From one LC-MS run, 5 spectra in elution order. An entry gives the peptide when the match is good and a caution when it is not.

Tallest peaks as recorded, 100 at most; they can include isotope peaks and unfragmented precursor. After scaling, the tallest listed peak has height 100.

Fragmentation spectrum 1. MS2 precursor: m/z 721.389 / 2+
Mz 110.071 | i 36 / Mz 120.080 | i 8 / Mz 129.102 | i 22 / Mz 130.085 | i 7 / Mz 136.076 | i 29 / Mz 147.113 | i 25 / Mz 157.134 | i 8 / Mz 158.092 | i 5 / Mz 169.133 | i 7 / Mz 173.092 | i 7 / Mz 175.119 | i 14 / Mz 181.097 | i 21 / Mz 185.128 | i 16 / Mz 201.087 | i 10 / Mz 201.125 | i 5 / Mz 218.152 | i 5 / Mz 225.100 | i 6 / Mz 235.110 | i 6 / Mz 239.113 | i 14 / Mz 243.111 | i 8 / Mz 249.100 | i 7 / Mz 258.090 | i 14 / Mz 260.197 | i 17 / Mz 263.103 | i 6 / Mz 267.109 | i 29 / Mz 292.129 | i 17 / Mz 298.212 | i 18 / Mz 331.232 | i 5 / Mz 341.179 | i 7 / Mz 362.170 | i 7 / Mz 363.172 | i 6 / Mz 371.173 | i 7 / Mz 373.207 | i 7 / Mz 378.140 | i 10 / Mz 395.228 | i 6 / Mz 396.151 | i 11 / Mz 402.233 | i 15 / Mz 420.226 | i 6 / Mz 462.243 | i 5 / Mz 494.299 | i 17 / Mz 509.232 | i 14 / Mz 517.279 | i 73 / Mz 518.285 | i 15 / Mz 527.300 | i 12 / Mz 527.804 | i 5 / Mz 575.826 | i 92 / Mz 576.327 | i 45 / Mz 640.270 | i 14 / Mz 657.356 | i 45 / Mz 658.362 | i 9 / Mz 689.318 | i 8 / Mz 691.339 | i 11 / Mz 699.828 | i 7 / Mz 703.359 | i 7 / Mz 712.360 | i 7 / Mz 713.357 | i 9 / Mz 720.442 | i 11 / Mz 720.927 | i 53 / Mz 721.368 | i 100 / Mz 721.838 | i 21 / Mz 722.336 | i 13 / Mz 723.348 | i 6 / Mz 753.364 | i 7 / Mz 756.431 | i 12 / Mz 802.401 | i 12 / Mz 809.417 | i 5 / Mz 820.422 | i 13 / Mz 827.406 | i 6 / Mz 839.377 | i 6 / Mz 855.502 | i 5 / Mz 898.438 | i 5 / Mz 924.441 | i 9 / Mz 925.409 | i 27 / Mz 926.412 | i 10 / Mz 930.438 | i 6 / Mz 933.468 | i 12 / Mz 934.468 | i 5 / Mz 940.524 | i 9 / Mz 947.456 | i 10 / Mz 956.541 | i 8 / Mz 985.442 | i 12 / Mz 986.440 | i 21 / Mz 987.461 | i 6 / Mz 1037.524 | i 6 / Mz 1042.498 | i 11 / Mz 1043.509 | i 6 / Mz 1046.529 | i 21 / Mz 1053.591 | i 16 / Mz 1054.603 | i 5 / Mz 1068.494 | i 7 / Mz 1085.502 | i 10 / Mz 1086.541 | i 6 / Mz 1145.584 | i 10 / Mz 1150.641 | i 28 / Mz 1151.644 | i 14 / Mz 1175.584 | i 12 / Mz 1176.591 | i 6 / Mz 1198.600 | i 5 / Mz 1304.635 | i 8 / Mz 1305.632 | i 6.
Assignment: YQPPTVVPGGDLAK (0.99)
Specificity: one end was not made by the enzyme
Order not shown by the fragments: Y1-Q2, P8-D11
Fragment annotation: y1-H2O = 129.102, y1-NH3 = 130.085, Y immonium = 136.076, y1 = 147.113, y2-NH3 = 201.125, y2 = 218.152, b2 = 292.129, y3 = 331.232, b3-H2O = 371.173, internal-PPTV = 395.228, internal-PPTVV = 494.299, y11++ = 527.300, y11++ iso1 = 527.804, y12++ = 575.826, y12++ iso1 = 576.327, y7 = 657.356, y7 iso1 = 658.362, y8 = 756.431, y9 = 855.502, y10 = 956.541, y11 = 1053.591, y11 iso1 = 1054.603, y12 = 1150.641, y12 iso1 = 1151.644

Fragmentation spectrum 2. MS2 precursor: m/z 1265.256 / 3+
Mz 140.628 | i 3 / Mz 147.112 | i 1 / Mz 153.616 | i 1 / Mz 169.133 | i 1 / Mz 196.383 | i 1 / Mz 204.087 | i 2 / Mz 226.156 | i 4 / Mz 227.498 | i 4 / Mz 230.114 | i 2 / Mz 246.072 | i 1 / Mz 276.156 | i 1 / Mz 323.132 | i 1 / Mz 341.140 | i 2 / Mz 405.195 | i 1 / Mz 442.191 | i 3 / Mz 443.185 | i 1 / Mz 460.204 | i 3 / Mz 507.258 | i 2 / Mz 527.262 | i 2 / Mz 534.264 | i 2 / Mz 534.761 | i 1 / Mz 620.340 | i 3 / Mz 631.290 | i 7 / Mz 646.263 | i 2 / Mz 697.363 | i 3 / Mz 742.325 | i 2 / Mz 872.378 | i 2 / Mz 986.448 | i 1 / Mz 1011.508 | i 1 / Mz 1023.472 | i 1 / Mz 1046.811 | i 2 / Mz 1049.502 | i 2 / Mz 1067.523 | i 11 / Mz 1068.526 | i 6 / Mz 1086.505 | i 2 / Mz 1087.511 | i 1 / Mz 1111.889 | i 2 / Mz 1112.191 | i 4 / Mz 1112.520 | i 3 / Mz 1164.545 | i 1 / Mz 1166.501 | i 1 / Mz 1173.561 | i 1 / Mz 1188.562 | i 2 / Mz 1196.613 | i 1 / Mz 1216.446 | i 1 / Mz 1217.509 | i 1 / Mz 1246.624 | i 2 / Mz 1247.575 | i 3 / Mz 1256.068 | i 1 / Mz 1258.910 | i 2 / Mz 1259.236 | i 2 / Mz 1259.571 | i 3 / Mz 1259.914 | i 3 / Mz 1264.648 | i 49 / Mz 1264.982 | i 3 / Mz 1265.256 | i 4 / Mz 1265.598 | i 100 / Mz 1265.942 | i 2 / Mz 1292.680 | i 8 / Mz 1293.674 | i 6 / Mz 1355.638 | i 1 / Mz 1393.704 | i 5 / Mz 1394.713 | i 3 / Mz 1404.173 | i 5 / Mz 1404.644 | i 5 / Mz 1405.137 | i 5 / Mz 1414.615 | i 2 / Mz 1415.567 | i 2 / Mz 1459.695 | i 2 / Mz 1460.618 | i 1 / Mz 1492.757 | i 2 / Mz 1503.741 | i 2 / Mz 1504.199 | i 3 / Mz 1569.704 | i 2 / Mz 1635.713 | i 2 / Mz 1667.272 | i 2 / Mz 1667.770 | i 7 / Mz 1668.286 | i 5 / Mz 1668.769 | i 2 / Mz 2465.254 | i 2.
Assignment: ETQTPVMAQ[Deamidated]PKEDEEEEDDVVTPKPPIEPEEEK (0.15); alternatively ETQTPVMAQPKEDEEEEDDVVTPKPPIEPEEEK isolated at M+1 (0.10)
Deamidation and a 13C precursor both add about 1 Da.
Fragment annotation for the first candidate: y1 = 147.112, internal-PK = 226.156, internal-TQ = 230.114, y2 = 276.156, b3-H2O = 341.140, y3 = 405.195, b4-H2O = 442.191, b4-NH3 = 443.185, b4 = 460.204, y9++ = 534.264, y9++ iso1 = 534.761, y5 = 631.290, y12++ = 697.363, y6-H2O = 742.325, y9-H2O = 1049.502, y9 = 1067.523, y9 iso1 = 1068.526, p+++ = 1265.256, y11 = 1292.680, y11 iso1 = 1293.674, y23++ = 1355.638, y12 = 1393.704, y12 iso1 = 1394.713, y24++ = 1404.173, y25-H2O++ = 1459.695, y13 = 1492.757, y26++ = 1504.199, y27++ = 1569.704, y29++ = 1667.770

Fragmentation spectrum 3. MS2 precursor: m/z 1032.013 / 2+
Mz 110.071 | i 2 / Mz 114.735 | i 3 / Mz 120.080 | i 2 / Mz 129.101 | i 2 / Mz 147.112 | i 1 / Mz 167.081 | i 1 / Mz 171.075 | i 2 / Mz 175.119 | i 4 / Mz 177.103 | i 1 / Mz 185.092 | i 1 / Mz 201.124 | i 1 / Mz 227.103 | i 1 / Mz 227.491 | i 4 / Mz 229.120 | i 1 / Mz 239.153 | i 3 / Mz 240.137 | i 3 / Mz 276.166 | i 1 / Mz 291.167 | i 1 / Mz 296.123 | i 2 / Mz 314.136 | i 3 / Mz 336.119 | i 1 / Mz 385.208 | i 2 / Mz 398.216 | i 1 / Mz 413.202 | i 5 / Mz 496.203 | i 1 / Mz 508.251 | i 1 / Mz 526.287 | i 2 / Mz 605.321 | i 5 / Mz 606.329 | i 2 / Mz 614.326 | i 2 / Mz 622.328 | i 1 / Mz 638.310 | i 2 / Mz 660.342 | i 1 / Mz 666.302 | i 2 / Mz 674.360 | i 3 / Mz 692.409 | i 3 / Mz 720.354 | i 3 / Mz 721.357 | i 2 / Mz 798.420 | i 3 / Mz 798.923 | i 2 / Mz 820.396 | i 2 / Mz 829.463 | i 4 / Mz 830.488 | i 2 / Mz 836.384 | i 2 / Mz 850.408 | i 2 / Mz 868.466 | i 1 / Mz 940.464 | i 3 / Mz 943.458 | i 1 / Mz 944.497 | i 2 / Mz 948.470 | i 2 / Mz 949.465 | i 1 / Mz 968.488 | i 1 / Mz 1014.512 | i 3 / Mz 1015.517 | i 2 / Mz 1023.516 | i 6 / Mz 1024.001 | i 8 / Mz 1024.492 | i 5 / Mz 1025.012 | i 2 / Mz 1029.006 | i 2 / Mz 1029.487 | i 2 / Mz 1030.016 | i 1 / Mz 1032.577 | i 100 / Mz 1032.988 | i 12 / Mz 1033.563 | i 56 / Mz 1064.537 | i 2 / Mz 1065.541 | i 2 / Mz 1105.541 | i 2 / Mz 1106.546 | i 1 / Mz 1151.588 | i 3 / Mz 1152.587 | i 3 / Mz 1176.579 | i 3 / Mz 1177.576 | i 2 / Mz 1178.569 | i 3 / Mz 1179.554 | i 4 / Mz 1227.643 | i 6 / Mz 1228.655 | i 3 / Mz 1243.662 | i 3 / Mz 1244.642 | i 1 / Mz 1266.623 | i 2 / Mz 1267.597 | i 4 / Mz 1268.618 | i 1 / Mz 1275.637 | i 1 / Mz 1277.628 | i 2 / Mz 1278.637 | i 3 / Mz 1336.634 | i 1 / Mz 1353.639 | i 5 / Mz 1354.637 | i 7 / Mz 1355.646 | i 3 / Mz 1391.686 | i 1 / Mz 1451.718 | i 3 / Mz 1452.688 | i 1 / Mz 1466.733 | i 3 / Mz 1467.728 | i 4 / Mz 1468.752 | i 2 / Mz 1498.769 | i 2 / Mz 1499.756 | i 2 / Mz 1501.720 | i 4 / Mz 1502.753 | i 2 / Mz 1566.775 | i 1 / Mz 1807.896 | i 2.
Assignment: QKGPDFLVTEVEN[Deamidated]GGSLGSK (0.85)
Order not shown by the fragments: Q1-L7, T9-E10, V11-E12, G14-L17, G18-S19
Fragment annotation: F immonium = 120.080, y1-H2O = 129.101, y1 = 147.112, b2-H2O = 239.153, b2-NH3 = 240.137, y3 = 291.167, b5-H2O = 508.251, y7 = 605.321, y7 iso1 = 606.329, y8 = 720.354, y8 iso1 = 721.357, b8-NH3 = 868.466, y10 = 948.470, y10 iso1 = 949.465, p-NH3++ = 1023.516, y12 = 1178.569, y13 = 1277.628, y13 iso1 = 1278.637

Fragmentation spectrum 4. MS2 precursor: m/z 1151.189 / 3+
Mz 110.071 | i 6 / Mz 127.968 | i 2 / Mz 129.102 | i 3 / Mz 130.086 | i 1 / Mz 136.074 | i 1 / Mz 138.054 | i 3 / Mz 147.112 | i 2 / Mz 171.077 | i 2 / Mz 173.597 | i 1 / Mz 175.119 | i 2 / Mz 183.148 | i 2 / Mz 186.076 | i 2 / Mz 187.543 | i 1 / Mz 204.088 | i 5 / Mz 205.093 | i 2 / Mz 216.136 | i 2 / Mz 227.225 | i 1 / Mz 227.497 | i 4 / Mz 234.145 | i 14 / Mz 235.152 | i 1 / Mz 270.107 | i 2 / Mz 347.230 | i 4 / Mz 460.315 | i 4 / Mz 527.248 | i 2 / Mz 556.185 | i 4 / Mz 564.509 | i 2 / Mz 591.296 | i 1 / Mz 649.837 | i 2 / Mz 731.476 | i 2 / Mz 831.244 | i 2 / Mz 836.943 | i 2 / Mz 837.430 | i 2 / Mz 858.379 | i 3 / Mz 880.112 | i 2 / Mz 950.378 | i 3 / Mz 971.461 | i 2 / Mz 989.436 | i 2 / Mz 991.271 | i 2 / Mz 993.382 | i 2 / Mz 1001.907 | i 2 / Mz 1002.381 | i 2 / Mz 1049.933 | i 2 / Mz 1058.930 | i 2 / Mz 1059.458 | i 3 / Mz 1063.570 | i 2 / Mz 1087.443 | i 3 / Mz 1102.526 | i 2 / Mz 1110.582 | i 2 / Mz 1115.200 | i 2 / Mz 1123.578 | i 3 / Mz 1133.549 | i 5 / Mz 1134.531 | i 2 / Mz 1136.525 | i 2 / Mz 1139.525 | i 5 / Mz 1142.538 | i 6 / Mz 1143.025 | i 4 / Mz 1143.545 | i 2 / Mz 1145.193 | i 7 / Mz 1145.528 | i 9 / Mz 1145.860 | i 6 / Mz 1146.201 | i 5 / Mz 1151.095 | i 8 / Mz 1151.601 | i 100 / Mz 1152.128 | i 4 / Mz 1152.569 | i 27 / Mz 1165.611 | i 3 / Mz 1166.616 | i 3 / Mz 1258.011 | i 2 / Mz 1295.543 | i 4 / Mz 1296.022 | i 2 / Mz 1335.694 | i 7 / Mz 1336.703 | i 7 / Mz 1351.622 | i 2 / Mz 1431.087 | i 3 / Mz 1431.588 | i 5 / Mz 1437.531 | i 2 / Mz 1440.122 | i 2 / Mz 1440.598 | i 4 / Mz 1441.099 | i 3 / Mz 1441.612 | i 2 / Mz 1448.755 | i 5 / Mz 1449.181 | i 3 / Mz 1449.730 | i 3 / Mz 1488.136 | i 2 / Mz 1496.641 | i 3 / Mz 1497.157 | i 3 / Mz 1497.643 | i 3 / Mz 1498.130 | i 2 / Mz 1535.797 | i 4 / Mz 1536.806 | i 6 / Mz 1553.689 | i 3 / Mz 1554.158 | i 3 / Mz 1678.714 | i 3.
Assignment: EC[Carbamidomethyl]EHC[Carbamidomethyl]DC[Carbamidomethyl]LQGFQ[Deamidated]LTHSLGGGTGSGMGTLLISK (0.65); alternatively EC[Carbamidomethyl]EHC[Carbamidomethyl]DC[Carbamidomethyl]LQ[Deamidated]GFQLTHSLGGGTGSGMGTLLISK (0.15); alternatively EC[Carbamidomethyl]EHC[Carbamidomethyl]DC[Carbamidomethyl]LQGFQLTHSLGGGTGSGMGTLLISK isolated at M+1 (0.05)
Protein's organism: Bos taurus
Fragment annotation for the first candidate: H immonium = 110.071, y1-H2O = 129.102, y1-NH3 = 130.086, y1 = 147.112, y2-H2O = 216.136, y2 = 234.145, y3 = 347.230, y4 = 460.315, b4 = 556.185, y7 = 731.476, b6 = 831.244, y18++ = 836.943, b15-NH3++ = 950.378, b7 = 991.271, b16-H2O++ = 993.382, b16++ = 1002.381, b17-H2O++ = 1049.933, b17++ = 1058.930, y11 = 1063.570, b18++ = 1087.443, y23++ = 1110.582, p-H2O+++ = 1145.193, p-H2O+++ iso1 = 1145.528, p-H2O+++ iso2 = 1145.860, p-H2O+++ iso3 = 1146.201, y24-H2O++ = 1165.611, b23-H2O++ = 1258.011, b24++ = 1295.543, y15 = 1335.694, y15 iso1 = 1336.703, b27-H2O++ = 1431.087, b27-H2O++ iso1 = 1431.588, y16 = 1448.755, b28-NH3++ = 1488.136, b28++ = 1496.641, y17 = 1535.797, y17 iso1 = 1536.806

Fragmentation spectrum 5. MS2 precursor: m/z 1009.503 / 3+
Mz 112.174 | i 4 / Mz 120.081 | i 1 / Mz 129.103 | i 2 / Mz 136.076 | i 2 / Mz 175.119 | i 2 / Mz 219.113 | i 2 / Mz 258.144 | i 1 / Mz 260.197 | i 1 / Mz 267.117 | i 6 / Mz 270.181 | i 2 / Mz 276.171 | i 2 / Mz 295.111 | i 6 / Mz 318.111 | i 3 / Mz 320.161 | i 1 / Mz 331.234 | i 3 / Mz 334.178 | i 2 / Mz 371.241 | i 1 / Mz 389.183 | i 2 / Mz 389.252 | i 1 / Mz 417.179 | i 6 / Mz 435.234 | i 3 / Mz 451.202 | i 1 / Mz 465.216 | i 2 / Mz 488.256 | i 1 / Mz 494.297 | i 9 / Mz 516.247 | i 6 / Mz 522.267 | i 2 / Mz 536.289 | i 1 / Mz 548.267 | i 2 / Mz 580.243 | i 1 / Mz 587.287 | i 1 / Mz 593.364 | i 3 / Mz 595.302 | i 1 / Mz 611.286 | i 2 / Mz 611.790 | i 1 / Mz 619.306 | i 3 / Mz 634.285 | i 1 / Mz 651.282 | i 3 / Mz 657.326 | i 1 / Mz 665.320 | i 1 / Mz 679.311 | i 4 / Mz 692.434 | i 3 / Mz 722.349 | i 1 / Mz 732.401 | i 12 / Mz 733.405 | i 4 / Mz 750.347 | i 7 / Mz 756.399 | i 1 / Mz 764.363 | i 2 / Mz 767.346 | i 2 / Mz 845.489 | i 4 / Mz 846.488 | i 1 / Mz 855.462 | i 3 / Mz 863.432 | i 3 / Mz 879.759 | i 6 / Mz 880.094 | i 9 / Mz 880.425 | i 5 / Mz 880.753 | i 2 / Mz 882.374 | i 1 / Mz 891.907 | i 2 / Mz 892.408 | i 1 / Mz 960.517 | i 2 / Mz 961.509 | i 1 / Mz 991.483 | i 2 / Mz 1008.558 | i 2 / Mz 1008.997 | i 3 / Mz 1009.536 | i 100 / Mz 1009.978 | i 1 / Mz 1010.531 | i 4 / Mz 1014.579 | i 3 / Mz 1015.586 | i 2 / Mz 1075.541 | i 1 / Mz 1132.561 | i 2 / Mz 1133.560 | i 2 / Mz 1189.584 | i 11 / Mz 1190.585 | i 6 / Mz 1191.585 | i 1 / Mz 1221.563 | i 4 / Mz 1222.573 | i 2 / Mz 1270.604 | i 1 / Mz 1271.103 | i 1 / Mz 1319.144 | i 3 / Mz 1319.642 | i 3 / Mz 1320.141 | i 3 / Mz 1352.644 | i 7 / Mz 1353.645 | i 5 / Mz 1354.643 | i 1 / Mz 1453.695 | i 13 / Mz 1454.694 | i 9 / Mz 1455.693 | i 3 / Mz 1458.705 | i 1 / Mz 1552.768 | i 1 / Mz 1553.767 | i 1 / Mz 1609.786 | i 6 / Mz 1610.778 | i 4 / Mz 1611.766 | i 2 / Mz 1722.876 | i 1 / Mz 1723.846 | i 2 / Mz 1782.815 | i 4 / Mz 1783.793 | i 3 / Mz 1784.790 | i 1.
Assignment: FKLPPGEYIVVPSTFEPNKDGDFC[Carbamidomethyl]IR isolated at M+1 (0.90)
Protein's organism: Bos taurus
Order not shown by the fragments: F1-K2, P5-V11, P12-E16, P17-K19, G21-D22, F23-I25
Fragment annotation: F immonium = 120.081, Y immonium = 136.076, y1 = 175.119, b2 = 276.171, b3-H2O = 371.241, b3 = 389.252, y4 = 595.302, y10++ = 611.286, y10++ iso1 = 611.790, b14-NH3++ = 756.399, y6 = 767.346, y23+++ = 879.759, y23+++ iso1 = 880.094, y23+++ iso2 = 880.425, y23+++ iso3 = 880.753, y7 = 882.374, y15++ = 891.907, y15++ iso1 = 892.408, y10 = 1221.563, y10 iso1 = 1222.573, y22++ = 1270.604, y22++ iso1 = 1271.103, y23++ = 1319.144, y23++ iso1 = 1319.642, y23++ iso2 = 1320.141, y15 = 1782.815

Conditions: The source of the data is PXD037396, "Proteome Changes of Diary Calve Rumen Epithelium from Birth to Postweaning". Sampled organism(s): Bos taurus. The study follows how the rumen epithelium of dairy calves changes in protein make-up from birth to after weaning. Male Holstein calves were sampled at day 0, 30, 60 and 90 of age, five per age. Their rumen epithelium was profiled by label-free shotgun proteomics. Conditions of this sample: strain: Holstein; material: rumen epithelium. Enzyme: trypsin. Mass spectrometer: Q Exactive HF. Fragmentation method: HCD.